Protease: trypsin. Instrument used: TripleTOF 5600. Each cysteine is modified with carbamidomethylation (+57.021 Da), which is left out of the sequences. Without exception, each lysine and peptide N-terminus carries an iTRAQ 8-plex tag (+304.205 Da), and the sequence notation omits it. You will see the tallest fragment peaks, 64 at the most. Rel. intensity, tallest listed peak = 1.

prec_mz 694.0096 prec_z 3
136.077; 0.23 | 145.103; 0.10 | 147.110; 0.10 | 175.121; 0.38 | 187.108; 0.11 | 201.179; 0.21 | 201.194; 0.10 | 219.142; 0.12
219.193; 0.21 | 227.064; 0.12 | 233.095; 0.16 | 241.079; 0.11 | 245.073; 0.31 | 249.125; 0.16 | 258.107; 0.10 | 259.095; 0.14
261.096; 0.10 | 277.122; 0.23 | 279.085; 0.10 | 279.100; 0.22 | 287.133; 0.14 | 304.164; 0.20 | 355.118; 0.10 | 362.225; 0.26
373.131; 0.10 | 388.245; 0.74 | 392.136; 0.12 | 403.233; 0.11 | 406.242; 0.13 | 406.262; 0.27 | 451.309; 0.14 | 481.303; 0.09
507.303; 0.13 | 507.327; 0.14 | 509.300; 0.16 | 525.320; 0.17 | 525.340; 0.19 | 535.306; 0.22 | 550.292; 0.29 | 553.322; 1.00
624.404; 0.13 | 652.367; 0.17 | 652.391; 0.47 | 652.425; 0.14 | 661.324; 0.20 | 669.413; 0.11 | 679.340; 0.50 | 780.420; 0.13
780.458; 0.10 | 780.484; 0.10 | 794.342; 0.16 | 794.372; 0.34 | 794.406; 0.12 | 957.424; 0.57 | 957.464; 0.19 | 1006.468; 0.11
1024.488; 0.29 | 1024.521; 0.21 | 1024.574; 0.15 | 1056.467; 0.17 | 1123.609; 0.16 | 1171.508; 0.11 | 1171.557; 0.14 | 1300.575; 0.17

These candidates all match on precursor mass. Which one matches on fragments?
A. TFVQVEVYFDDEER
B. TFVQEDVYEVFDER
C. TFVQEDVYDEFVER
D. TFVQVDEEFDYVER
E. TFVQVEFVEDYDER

Option C. b and y ion matches: 7 for A, 12 for B, 15 for C, 10 for D and 7 for E.

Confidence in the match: 0.99
Peak assignments:
m/z 136.077: imm(Y)
m/z 175.121: y1
m/z 258.107: internal-QE
m/z 279.100: internal-YD
m/z 287.133: y2-17
m/z 304.164: y2
m/z 403.233: y3
m/z 406.262: b1
m/z 525.340: a2
m/z 550.292: y4
m/z 553.322: b2
m/z 624.404: a3
m/z 652.391: b3
m/z 661.324: y5-18
m/z 679.340: y5
m/z 780.458: b4
m/z 794.372: y6
m/z 957.424: y7
m/z 1024.521: b6
m/z 1123.609: b7
m/z 1171.508: y9
m/z 1300.575: y10